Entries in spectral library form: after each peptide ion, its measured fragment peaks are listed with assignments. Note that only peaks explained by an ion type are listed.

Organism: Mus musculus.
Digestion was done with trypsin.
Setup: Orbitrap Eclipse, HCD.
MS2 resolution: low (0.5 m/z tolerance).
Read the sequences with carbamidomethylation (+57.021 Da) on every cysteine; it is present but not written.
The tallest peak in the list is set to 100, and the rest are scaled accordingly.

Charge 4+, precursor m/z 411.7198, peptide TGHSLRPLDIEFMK
978.42 : 6.73 [b9+i]
977.47 : 12.88 [b9]
652.42 : 3.80 [b6]
554.27 : 11.66 [y4]
545.92 : 10.91 [b10^2]
489.40 : 100.00 [b9^2]
480.38 : 34.64 [b9-H2O^2]
431.84 : 10.78 [b8^2]
426.38 : 3.14 [y3+i]
425.33 : 20.51 [y3]
365.14 : 2.37 [b4-H2O]
296.12 : 9.90 [b3]
278.21 : 22.80 [y2]
Certainty: 98%